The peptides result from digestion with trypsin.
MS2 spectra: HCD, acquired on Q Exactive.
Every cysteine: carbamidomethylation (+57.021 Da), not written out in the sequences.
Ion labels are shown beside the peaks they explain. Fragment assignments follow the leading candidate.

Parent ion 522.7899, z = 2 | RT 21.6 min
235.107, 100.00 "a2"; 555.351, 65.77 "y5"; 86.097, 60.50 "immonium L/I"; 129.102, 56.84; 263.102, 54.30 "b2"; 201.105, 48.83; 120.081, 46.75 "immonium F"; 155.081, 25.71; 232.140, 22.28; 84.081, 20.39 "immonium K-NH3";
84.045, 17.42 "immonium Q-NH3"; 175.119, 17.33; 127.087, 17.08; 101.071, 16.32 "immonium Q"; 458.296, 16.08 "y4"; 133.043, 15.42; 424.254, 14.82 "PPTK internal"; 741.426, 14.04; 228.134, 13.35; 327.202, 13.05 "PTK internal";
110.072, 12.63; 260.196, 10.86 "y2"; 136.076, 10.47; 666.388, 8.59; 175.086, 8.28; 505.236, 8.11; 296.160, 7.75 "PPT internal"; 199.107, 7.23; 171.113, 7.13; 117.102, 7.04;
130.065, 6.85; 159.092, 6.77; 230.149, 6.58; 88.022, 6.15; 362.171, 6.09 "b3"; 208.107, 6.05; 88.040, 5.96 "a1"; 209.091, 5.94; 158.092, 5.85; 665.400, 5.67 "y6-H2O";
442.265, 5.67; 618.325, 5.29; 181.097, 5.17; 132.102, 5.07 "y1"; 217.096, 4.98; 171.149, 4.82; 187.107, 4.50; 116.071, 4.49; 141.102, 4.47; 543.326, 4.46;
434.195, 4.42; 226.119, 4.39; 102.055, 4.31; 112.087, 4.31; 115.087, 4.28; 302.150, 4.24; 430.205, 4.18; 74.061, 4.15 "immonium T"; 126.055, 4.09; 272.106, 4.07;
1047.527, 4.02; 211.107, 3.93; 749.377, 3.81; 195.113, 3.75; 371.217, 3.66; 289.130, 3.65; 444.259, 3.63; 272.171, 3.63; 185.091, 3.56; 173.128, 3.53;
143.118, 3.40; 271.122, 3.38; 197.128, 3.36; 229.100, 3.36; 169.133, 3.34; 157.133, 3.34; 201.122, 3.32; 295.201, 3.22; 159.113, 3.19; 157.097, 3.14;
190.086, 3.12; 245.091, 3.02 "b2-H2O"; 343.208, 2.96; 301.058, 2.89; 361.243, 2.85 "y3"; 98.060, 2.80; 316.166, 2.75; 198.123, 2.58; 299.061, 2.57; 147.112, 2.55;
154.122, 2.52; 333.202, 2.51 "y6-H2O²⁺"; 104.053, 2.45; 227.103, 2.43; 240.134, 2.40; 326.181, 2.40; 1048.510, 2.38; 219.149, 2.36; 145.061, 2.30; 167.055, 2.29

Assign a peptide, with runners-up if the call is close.
DFVQPPTKI (prob. 0.99)

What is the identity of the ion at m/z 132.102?
At m/z 132.102 the ion is y1, which denotes the last residue (I), charge 1+.

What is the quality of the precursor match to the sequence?
That is an error of +0.1 ppm, since the calculated m/z is 522.7898.

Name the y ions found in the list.
y1, y2, y3, y4 and y5.